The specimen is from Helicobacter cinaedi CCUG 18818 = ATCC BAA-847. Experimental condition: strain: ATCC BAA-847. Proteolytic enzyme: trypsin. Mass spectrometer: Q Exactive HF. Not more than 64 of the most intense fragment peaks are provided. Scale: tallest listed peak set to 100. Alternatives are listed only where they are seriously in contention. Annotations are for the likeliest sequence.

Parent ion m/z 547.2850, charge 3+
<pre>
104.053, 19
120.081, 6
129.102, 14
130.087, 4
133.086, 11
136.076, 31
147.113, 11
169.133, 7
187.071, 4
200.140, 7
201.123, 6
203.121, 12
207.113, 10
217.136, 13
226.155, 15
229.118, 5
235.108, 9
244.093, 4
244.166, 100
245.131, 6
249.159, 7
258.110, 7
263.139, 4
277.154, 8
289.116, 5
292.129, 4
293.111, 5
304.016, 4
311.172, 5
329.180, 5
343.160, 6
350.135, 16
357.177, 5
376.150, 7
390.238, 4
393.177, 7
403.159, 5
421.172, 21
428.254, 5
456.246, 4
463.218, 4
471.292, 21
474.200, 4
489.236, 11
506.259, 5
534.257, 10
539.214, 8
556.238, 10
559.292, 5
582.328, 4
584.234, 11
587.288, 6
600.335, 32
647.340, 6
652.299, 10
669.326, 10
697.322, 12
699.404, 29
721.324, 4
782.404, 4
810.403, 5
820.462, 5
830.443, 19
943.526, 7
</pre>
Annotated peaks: y_1 (147.113) | y_2 (244.166) | y_5 (471.292) | y_6 (600.335) | y_7 (699.404) | y_8 (830.443) | y_9 (943.526) | b_2 (235.108) | b_3 (292.129) | b_4 (421.172) | b_5 (584.234) | b_6 (697.322) | b_7 (810.403) | y_1-H2O (129.102) | y_1-NH3 (130.087) | y_2-H2O (226.155) | y_6-H2O (582.328) | b_4-H2O (403.159) | a_2 (207.113) | a_4 (393.177) | a_5 (556.238) | a_6 (669.326) | a_7 (782.404) | internal GE (187.071) | internal VE-CO (201.123) | internal LM-CO (217.136) | internal VE (229.118) | internal EGG (244.093) | internal LM (245.131) | internal YI-CO (249.159) | internal AGE (258.110) | internal YI (277.154) | internal EY (293.111) | internal VEGG (343.160) | internal GEY (350.135) | internal EGGI (357.177) | internal YIL (390.238) | internal GEYI (463.218) | imm(M) (104.053) | imm(Y) (136.076)
Best match: YAGEYILMVEGGIPK
Estimated confidence: 99%
Other candidates: nothing close
Modified residues: none
Chemical formula: C76H118N16O22S
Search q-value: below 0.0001
Protein match: Hydrogenase-2 small chain (hyaA, A0AAI8QGS2)
Measured neutral mass: 1638.833 Da
Residues the ladder does not order: Y1-A2, G11-I13